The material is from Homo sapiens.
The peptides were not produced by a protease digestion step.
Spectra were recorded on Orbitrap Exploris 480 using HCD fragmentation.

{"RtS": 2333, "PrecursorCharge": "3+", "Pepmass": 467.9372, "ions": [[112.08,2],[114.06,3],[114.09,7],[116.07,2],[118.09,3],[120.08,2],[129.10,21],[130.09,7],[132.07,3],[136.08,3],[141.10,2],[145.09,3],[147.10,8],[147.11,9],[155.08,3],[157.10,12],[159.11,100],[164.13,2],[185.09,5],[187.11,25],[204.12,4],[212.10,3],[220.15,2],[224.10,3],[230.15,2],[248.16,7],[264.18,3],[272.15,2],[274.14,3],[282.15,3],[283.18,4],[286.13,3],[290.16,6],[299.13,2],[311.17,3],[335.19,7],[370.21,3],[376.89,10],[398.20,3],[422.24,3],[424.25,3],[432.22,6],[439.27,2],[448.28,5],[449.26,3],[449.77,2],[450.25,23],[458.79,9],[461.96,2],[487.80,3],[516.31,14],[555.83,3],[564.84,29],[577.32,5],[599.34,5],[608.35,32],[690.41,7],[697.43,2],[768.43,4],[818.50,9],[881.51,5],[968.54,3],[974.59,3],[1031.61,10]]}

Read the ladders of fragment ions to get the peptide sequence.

Since the precursor at m/z 467.9372 has charge 3+, its neutral mass is 1400.790 Da.

We read the y series from the C-terminus, starting from water plus a proton (19.018):
y1 147.11: +128.09 = K
y2 248.16: +101.05 = T
y3 335.19: +87.03 = S
y4 448.28: +113.09 = L/I
y5 577.32: +129.04 = E
y6 690.41: +113.09 = L/I
y7 818.50: +128.09 = K
y 974.59: +156.09 = possibly R, or G + V
y 1031.61: +57.02 = G
MH+ - last y ion: 370.19 = a gap that this step does not resolve

Reading the b ions from the N-terminus, with a proton (1.007) as the start:
b2 187.11: +186.10 = possibly S + V
b3 274.14: +87.03 = S

Given the precursor mass, the b ion at 274.14 and the y ion at 1031.61 break bonds that are 97.05 apart: P

These steps get as far as [gap 186.10]SPG[gap 156.09]KLELSTK, leaving the gaps open. L = Leu or Ile.

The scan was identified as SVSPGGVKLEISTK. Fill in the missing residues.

186.10 Da is SV, whose residues add up to 186.100.
156.09 Da is GV, whose residues add up to 156.090.
Peptide mass: 1400.787 Da (calculated).

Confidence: almost certain, 99%
Fragment matches: a2 (159.11), y12^2 (608.35), y11^2 (564.84), b2 (187.11), y1-H2O (129.10), y10^2 (516.31), int(GV) (157.10), y10 (1031.61), y11^3 (376.89), y1 (147.11), y7 (818.50), y6 (690.41), y2 (248.16), y3 (335.19), y1-NH3 (130.09), int(SP) (185.09), y4 (448.28), y12-H2O^2 (599.34), y5 (577.32), y9 (974.59), int(PGGV) (311.17), b3 (274.14), int(PGG) (212.10), y9^2 (487.80), y11-H2O^2 (555.83), int(PG) (155.08), int(SPGG) (299.13), y2-NH3^2 (116.07), y2-H2O (230.15), int(PGGVK) (439.27)